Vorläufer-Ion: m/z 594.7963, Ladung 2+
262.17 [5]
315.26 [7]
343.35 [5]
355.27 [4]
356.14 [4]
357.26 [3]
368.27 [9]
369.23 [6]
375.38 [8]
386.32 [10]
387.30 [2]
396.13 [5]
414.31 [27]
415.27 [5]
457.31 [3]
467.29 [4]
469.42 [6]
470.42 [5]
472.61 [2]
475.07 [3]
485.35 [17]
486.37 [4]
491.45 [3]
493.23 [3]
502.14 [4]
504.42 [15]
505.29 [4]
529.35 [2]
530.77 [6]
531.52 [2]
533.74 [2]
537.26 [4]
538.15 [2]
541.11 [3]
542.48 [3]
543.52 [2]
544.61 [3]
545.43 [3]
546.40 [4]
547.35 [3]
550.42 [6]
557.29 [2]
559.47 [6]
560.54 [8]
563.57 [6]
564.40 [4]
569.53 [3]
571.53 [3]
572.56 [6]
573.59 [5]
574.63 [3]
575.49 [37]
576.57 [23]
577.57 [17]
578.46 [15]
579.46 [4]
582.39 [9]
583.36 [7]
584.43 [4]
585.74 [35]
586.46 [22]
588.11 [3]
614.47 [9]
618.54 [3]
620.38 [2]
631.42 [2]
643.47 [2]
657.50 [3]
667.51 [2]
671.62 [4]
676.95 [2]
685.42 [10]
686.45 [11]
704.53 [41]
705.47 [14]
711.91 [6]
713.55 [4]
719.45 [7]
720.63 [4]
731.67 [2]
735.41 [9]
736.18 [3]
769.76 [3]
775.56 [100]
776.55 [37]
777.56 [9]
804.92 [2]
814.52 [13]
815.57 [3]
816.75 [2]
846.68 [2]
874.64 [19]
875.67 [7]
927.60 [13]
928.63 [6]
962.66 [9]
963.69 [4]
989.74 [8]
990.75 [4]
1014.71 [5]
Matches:
#1 AGADVAEAEISR - 99%
Precursor error: -0.2 ppm
Explained intensity: 55%
Bond coverage: 8 of 11
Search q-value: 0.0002
Residues the ladder does not order: A1-D4
Annotated peaks: y7 = 775.56, y6 = 704.53, y7+i = 776.55, y5 = 575.49, prec-H2O²⁺ = 585.74, b5 = 414.31, y8 = 874.64, b6 = 485.35, y4 = 504.42, y6+i = 705.47, b9 = 814.52, b10 = 927.60, y6-H2O = 686.45, a5 = 386.32, b8 = 685.42, b7 = 614.47, y3 = 375.38, y8+i = 875.67, b4 = 315.26, b10+i = 928.63, b5+i = 415.27, b11 = 1014.71, y4+i = 505.29, b9+i = 815.57, b8-H2O = 667.51

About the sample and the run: Sample: Selaginella moellendorffii. The sample: run type: fraction series; material: green tissue; extract: native protein extract, size exclusion chromatography; fraction: SEC fraction 04. Proteins were digested with trypsin. Spectra were acquired on Orbitrap Fusion Lumos. The fragment scans are low resolution (about ±0.5 m/z).